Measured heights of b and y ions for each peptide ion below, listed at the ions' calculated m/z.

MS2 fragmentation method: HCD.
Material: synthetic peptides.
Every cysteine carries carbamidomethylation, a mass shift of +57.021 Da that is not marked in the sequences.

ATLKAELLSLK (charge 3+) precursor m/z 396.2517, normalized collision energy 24
147.113 140 y1
173.092 240 b2
230.660 60 y4(2+)
260.197 60 y2
287.202 20 y5(2+)
307.679 30 b6(2+)
347.229 410 y3
414.271 40 b4
451.289 390 y8(2+)
460.313 360 y4
485.308 20 b5
507.832 999 y9(2+)
558.355 869 y10(2+)
573.397 120 y5
614.351 290 b6
702.440 90 y6
727.435 240 b7
773.477 569 y7
840.519 10 b8
901.572 120 y8

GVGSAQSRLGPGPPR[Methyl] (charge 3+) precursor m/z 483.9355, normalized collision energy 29
157.097 120 b2
189.135 30 y1
214.119 20 b3
269.161 30 y5(2+)
286.187 20 y2
301.151 10 b4
383.240 20 y3
440.262 10 y4
475.780 80 y9(2+)
537.314 30 y5
539.809 150 y10(2+)
575.328 180 y11(2+)
594.336 30 y6
618.844 100 y12(2+)
647.355 999 y13(2+)
707.420 20 y7

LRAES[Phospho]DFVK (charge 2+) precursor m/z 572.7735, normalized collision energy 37
147.113 999 y1
246.181 240 y2
270.192 70 b2
341.230 20 b3
393.250 170 y3
470.272 90 b4
508.277 20 y4
752.297 160 b6
899.366 120 b7
998.434 20 b8

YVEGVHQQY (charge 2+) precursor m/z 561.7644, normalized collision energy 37
182.081 999 y1
263.139 430 b2
310.140 70 y2
438.198 100 y3
449.203 60 b4
575.257 599 y4
685.330 50 b6
731.347 290 y6
813.389 70 b7
860.390 400 y7
959.458 160 y8